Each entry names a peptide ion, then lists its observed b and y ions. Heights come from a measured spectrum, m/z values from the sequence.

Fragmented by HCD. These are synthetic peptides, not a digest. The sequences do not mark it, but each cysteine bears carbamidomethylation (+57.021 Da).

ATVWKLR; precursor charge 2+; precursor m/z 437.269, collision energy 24
173.092: 24 "b2"; 175.119: 7 "y1"; 272.160: 3 "b3"; 288.203: 11 "y2"
301.692: 12 "y4^2+"; 351.227: 62 "y5^2+"; 401.750: 38 "y6^2+"; 416.298: 32 "y3"
458.240: 4 "b4"; 602.377: 100 "y4"; 699.419: 3 "b6"; 701.446: 47 "y5"
802.493: 4 "y6"

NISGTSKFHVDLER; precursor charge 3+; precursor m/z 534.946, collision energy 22
228.134: 13 "b2"; 631.341: 2 "y5"; 644.836: 11 "y11^2+"; 688.362: 100 "b7"

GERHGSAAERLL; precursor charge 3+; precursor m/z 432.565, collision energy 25
132.102: 7 "y1"; 187.071: 2 "b2"; 240.619: 30 "b4^2+"; 245.186: 2 "y2"
269.130: 45 "b5^2+"; 301.187: 9 "y5^2+"; 312.646: 93 "b6^2+"; 336.706: 10 "y6^2+"
343.172: 10 "b3"; 348.165: 68 "b7^2+"; 380.222: 3 "y7^2+"; 383.683: 26 "b8^2+"
401.287: 13 "y3"; 408.732: 4 "y8^2+"; 448.204: 6 "b9^2+"; 477.262: 6 "y9^2+"
480.231: 36 "b4"; 526.255: 7 "b10^2+"; 530.330: 55 "y4"; 537.253: 11 "b5"
555.312: 22 "y10^2+"; 582.797: 9 "b11^2+"; 601.367: 100 "y5"; 619.834: 2 "y11^2+"
624.285: 11 "b6"; 672.404: 69 "y6"; 695.322: 9 "b7"; 759.436: 23 "y7"
766.359: 1 "b8"; 816.457: 17 "y8"

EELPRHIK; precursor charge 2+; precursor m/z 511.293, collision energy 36
147.113: 40 "y1"; 259.092: 61 "b2"; 260.197: 13 "y2"; 325.708: 16 "y5^2+"
372.177: 1 "b3"; 381.698: 4 "b6^2+"; 382.250: 19 "y6^2+"; 397.256: 9 "y3"
438.240: 2 "b7^2+"; 446.772: 4 "y7^2+"; 553.357: 9 "y4"; 625.330: 22 "b5"
650.410: 100 "y5"; 762.389: 43 "b6"; 875.473: 17 "b7"; 892.536: 8 "y7"

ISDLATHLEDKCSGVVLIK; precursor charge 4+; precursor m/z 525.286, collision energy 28
147.113: 8 "y1"; 201.123: 17 "b2"; 260.197: 5 "y2"; 316.150: 9 "b3"
373.281: 3 "y3"; 438.255: 5 "y8^2+"; 472.349: 3 "y4"; 499.941: 2 "y13^3+"
500.271: 2 "b5"; 502.302: 5 "y9^2+"; 533.624: 4 "y14^3+"; 557.303: 8 "y15^3+"
559.816: 7 "y10^2+"; 594.998: 18 "y16^3+"; 624.337: 3 "y11^2+"; 628.439: 5 "y6"
633.340: 38 "y17^3+"; 651.343: 2 "b18^3+"; 662.351: 100 "y18^3+"; 680.879: 7 "y12^2+"
715.471: 10 "y7"; 738.378: 2 "b7"; 749.408: 10 "y13^2+"; 799.932: 14 "y14^2+"
813.893: 2 "b15^2+"; 835.451: 18 "y15^2+"; 863.427: 6 "b16^2+"; 875.502: 7 "y8"
891.993: 6 "y16^2+"; 919.969: 1 "b17^2+"; 949.506: 1 "y17^2+"

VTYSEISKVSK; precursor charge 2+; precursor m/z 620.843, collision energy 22
147.113: 8 "y1"; 201.123: 36 "b2"; 234.145: 19 "y2"; 333.213: 8 "y3"
364.187: 2 "b3"; 439.253: 5 "y8^2+"; 451.219: 5 "b4"; 461.308: 5 "y4"
520.785: 100 "y9^2+"; 548.340: 18 "y5"; 571.309: 60 "y10^2+"; 580.261: 6 "b5"
661.424: 23 "y6"; 693.345: 5 "b6"; 790.467: 17 "y7"; 877.499: 37 "y8"
908.472: 4 "b8"; 1007.541: 14 "b9"; 1040.562: 52 "y9"; 1094.573: 8 "b10"
1141.610: 5 "y10"